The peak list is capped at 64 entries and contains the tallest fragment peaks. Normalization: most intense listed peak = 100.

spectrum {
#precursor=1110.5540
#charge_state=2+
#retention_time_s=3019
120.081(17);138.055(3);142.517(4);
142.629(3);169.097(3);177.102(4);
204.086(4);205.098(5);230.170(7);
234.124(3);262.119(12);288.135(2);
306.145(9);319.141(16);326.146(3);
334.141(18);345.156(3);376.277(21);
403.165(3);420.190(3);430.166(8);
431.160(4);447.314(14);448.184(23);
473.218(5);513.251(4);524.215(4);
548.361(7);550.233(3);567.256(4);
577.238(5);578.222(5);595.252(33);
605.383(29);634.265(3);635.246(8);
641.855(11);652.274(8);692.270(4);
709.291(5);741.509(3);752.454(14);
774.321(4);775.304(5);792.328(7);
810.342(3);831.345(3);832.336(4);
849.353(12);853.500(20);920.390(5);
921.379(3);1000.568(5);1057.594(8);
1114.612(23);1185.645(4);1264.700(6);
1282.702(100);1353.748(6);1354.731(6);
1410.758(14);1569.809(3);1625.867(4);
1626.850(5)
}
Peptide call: [Acetyl]-SGFNFGGTGAPAGGFTFGTAK[TMT6plex] (confident)
Modifications: acetylation on the N-terminus and a TMT 6/10/11-plex tag on K21 | Calculated monoisotopic mass: 2219.0850 Da | Bond coverage: 18 of 20 | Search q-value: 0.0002 | Source protein: Nuclear pore glycoprotein p62 (Nup62, P17955) | Protein positions: 2-22 | Protein's organism: Rattus norvegicus | Observed mass: 2219.093 Da
Identified fragments:
ion	m/z
imm. F	120.08
AP internal	169.10
GF-CO internal	177.10
GF internal	205.10
cleaved tag	230.17
FN-CO internal	234.12
FN internal	262.12
a3	306.15
GFN internal	319.14
b3	334.14
y1	376.28
a4	420.19
b4-NH3	431.16
y2	447.31
b4	448.18
y3	548.36
a5	567.26
b5-H2O	577.24
b5-NH3	578.22
b5	595.25
y4	605.38
b6-H2O	634.27
b6-NH3	635.25
y11^2+	641.86
b6	652.27
b7-NH3	692.27
b7	709.29
y5	752.45
b8-H2O	792.33
b8	810.34
b9-H2O	849.35
y6	853.50
b10-H2O	920.39
b10-NH3	921.38
y7	1000.57
y8	1057.59
y9	1114.61
y10	1185.65
y11-H2O	1264.70
y11	1282.70
y12	1353.75
y13	1410.76

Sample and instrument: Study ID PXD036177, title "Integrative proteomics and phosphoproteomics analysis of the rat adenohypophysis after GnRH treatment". Organism(s): Rattus norvegicus. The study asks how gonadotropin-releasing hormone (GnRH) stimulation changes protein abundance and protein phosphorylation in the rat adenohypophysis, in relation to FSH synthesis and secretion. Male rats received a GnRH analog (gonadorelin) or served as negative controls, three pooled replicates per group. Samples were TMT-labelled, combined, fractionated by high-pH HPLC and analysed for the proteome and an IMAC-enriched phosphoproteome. Experimental condition: material: adenohypophysis; multiplexed conditions: negative control and GnRH (gonadorelin) treated. Proteins were digested with trypsin. Precursors were fragmented using HCD; instrument: Q Exactive HF.